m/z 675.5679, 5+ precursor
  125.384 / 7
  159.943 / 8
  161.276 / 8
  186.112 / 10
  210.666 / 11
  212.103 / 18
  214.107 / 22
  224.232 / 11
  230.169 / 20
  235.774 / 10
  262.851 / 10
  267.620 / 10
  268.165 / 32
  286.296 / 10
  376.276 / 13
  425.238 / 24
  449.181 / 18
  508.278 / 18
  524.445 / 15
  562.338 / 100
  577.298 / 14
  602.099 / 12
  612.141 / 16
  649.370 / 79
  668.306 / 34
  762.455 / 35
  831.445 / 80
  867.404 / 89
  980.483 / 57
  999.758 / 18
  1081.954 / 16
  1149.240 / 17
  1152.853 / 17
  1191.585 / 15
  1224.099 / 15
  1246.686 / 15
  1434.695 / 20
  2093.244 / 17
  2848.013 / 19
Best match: (+229.16)-FMC(+57.02)AQLPNPVLDSISIIDTPGILSGEK(+229.16)
Chance of being right: 90%
Modified residues: a TMT 6/10/11-plex tag on the N-terminus, carbamidomethylation on C3 and a TMT 6/10/11-plex tag on K27
Chemical formula: C145[13C]8H251N33[15N]2O45S2
Precursor error: -1.4 ppm
Share of listed intensity explained: 56%
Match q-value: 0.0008
Organism: Homo sapiens
Observed mass: 3372.803 Da
Residues whose order the peaks leave open: F1-M2, A4-Q5, P7-N8, P9-I22, G25-E26
Marked peaks:
internal PN: 212.103
cleaved tag: 230.169
internal PGI: 268.165
y_1: 376.276
internal PVLD: 425.238
b_2: 508.278
y_3: 562.338
y_4: 649.370
b_3: 668.306
y_5: 762.455
b_5: 867.404
b_6: 980.483
b_8: 1191.585

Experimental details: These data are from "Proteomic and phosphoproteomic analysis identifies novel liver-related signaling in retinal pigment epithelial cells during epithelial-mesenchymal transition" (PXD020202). Sample species: Homo sapiens. The sample: strain: hiPSC-derived retinal pigment epithelium (from IMR-90 fibroblast iPSCs); material: cells. Proteins were subjected to digestion with trypsin. The mass spectrometer used for acquisition was Q Exactive. Peaks come from MaxQuant's processed lists, in which most multiply charged fragments are given as 1+.